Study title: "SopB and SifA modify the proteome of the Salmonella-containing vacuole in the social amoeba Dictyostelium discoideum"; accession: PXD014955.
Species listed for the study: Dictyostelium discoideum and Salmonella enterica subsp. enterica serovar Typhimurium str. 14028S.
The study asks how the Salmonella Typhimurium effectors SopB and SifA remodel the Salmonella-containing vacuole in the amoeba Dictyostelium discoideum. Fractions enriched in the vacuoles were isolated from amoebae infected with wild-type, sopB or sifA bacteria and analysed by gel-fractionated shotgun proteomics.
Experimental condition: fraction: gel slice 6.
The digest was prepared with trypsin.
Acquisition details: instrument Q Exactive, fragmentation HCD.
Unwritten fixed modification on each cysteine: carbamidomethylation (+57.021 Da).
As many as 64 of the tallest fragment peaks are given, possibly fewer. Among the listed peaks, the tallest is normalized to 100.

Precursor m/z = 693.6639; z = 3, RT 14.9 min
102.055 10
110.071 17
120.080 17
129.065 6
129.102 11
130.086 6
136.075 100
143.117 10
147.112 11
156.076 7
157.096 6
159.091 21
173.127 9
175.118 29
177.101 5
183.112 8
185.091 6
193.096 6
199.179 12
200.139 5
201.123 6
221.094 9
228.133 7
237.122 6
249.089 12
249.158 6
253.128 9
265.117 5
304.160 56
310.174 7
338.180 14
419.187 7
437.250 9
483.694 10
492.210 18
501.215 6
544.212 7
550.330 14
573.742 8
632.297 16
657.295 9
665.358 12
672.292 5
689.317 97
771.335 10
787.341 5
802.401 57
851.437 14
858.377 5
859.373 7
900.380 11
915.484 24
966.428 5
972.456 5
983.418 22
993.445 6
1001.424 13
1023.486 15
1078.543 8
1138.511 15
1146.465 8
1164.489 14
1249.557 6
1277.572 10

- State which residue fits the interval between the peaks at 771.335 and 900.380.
  The residue mass of glutamate (E) is 129.043, which matches the gap of 129.045.

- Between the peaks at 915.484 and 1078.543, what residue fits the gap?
  It works out to 163.059, which fits tyrosine (Y) (residue mass 163.063).

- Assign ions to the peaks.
  175.118 = y1 +R, 304.160 = y2 +E, 419.187 = y3 +D, 632.297 = y5 +NV, 689.317 = y6 +G, 802.401 = y7 +I, 915.484 = y8 +L, 1078.543 = y9 +Y, 544.212 = b5, 657.295 = b6 +L, 771.335 = b7 +N, 900.380 = b8 +E, 1001.424 = b9 +T, 501.215 = b9^2+, 1164.489 = b10 +Y, 1277.572 = b11 +L, 672.292 = y6-NH3, 983.418 = b9-H2O, 492.210 = b9-H2O^2+, 573.742 = b10-H2O^2+, 177.101 = a2, 200.139 = internal-LN-CO, 228.133 = internal-LN, 237.122 = internal-TY-CO, 265.117 = internal-TY, 102.055 = imm E, 110.071 = imm H, 120.080 = imm F, 136.075 = imm Y

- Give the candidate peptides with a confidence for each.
    GFHSDLNETYLIGNVDER: 99%